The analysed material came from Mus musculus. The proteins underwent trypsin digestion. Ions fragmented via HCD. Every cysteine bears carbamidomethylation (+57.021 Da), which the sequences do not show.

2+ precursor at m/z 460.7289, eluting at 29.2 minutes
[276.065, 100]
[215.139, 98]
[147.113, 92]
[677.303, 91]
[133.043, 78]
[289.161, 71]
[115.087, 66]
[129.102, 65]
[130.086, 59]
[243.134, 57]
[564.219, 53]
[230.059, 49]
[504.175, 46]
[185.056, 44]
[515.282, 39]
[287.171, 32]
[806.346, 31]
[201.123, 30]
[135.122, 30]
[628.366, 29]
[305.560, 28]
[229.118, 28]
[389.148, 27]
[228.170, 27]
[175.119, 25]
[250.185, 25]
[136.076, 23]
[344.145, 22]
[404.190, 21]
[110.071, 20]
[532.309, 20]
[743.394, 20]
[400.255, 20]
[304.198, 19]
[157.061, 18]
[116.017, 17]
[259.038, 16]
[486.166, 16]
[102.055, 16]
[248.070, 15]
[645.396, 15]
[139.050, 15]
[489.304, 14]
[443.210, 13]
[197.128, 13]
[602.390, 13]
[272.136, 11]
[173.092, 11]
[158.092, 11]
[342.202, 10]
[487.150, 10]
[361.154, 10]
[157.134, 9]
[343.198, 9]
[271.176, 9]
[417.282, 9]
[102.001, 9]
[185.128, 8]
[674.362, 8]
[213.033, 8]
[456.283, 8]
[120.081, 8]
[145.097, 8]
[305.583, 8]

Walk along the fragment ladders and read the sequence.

With a charge of 2+, the precursor at m/z 460.7289 amounts to 919.443 Da as a neutral molecule.

y-ion series, C-terminus onward, starting at 19.018 (water plus a proton):
y1 147.113: +128.095 = K
y2 304.198: +157.085 = R(+0.98)
y3 417.282: +113.084 = L/I
y4 532.309: +115.027 = D
y5 645.396: +113.087 = L/I
MH+ minus the last y ion: 275.05 = a gap consistent with C(+57.02) + D

b ladder, read from the N-terminal end, beginning with a proton (1.007):
b2 276.065: +275.058 = a gap consistent with C(+57.02) + D
b3 389.148: +113.083 = L/I
b4 504.175: +115.027 = D
Remaining mass between the last b ion and MH+ - H2O: 398.26 = a stretch of undetermined residues

Reading, N- to C-terminus: [275.058 Da]LDLR[Deamidated]K (unresolved stretches are given as masses). Each L may be isoleucine.

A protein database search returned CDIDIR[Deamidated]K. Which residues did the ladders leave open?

275.058 Da is C[Carbamidomethyl]D, whose residues add up to 275.058.
The whole peptide comes to 919.443 Da, against 919.443 measured.

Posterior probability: 90%
What each peak is:
y1-H2O	129.102
y1-NH3	130.086
a1	133.043
y1	147.113
a2	248.070
b2	276.065
y2-NH3	287.171
y2	304.198
internal IDI	342.202
internal DID	344.145
a3	361.154
b3	389.148
y3-NH3	400.255
y3	417.282
b4-H2O	486.166
b4	504.175
y4-NH3	515.282
y4	532.309
y5-NH3	628.366
y5	645.396
y6-NH3	743.394